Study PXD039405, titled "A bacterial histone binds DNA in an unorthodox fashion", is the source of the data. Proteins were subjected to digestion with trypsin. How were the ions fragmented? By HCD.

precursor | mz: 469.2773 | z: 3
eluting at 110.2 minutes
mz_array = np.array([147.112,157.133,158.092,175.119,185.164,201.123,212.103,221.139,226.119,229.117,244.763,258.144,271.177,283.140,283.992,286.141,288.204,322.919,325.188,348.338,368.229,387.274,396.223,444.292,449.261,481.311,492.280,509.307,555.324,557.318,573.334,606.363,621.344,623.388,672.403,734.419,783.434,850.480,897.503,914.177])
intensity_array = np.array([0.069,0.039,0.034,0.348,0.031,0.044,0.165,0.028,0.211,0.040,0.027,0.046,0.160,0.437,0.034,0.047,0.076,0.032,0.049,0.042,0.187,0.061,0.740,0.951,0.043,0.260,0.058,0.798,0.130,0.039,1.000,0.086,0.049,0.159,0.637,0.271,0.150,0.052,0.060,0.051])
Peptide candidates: {"IPNALPQVEGVIR": "99%"}
Calculated mass: 1404.8089 Da
Precursor mass error: +0.8 ppm
Matched intensity: 90%
Cleavages seen: 10 of 12
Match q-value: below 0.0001
Order taken from the database: I1-N3
Fragment annotation: {"158.09": "y1-NH3", "175.12": "y1", "201.12": "internal-VE-CO", "212.10": "internal-PN", "226.12": "internal-PQ", "229.12": "internal-VE", "271.18": "y2-NH3", "283.14": "internal-PNA", "286.14": "internal-VEG", "288.20": "y2", "325.19": "b3", "368.23": "a4", "387.27": "y3", "396.22": "b4", "444.29": "y4", "449.26": "y8^2", "481.31": "a5", "492.28": "b5-NH3", "509.31": "b5", "555.32": "y5-H2O", "573.33": "y5", "606.36": "b6", "672.40": "y6", "734.42": "b7", "783.43": "y7-NH3"}